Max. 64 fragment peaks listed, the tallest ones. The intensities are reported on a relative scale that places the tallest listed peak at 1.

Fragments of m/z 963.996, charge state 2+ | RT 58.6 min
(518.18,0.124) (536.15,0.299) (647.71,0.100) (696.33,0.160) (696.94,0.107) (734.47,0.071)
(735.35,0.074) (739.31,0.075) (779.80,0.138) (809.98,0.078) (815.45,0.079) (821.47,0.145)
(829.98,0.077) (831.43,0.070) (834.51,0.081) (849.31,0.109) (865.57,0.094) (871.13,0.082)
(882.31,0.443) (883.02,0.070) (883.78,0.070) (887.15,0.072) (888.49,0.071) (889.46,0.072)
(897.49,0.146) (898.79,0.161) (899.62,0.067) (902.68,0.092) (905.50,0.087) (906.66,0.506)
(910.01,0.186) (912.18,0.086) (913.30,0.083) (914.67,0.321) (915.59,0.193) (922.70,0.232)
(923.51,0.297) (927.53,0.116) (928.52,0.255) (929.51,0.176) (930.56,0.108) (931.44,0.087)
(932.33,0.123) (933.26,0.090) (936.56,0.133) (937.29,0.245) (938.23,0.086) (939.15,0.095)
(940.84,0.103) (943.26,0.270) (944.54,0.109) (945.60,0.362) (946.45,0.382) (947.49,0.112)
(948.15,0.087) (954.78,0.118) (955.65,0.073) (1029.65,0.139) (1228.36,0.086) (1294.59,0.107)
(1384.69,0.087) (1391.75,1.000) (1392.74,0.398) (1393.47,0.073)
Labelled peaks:
mz,ion
932.33,y8
1029.65,y9
1294.59,y12
1391.75,y13
696.33,y13^2+
906.66,y16^2+
536.15,b4
1384.69,b12
518.18,b4-H2O
933.26,y8 isotope
1392.74,y13 isotope
Putative peptide: DYKEPPPAPLFEPGELK
Confidence: 90%
Chemical formula: C91H135N19O27; Calculated mass: 1925.9775 Da; Matched intensity: 30%; Bonds covered: 6 of 16; Observed mass: 1925.977 Da

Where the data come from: Digested with trypsin. Fragment ions were generated by CID. Fragment m/z values are accurate only to about 0.5.